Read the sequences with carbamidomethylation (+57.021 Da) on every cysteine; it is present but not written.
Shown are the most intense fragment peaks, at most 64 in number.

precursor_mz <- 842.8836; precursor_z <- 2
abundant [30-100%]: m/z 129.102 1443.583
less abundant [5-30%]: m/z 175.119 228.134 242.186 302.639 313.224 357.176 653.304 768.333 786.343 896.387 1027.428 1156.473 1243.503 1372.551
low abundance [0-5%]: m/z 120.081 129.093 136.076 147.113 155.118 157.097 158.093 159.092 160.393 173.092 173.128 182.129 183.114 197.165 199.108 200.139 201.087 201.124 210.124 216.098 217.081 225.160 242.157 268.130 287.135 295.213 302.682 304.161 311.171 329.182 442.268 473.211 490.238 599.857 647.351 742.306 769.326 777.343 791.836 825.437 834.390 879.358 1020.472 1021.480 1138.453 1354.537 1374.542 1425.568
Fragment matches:
  136.076 imm(Y)
  158.093 y1-NH3
  159.092 imm(W)
  173.092 int(AE-CO)
  175.119 y1
  200.139 int(KA)
  201.087 int(AE)
  217.081 int(ES)
  225.160 b2-NH3
  242.186 b2
  287.135 y2-NH3
  295.213 b3-H2O
  304.161 y2
  311.171 int(KAE-H2O)
  313.224 b3
  329.182 int(KAE)
  442.268 b4
  473.211 y3-NH3
  490.238 y3
  653.304 y4
  768.333 y5
  777.343 y12-H2O^2
  786.343 y12^2
  879.358 y6-NH3
  896.387 y6
  1027.428 y7
  1138.453 y8-H2O
  1156.473 y8
  1243.503 y9
  1354.537 y10-H2O
  1372.551 y10
  1425.568 y11-H2O
  1443.583 y11
Suggested sequence: LKAESEMQDYWER (high, 99%)
Calculated mass: 1683.7563 Da; Precursor error: -2.1 ppm; Share of listed intensity explained: 57%; Backbone bonds with an ion: 12 of 12; Precursor neutral mass: 1683.753 Da; Residues the ladder does not order: none

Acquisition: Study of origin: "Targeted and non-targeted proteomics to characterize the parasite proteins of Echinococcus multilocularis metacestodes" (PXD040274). Source species: Echinococcus multilocularis. The sample: material: metacestode vesicle tissue; method: nanoLC C18, Q Exactive, data-dependent label-free. enzyme=trypsin. Frag. method: HCD.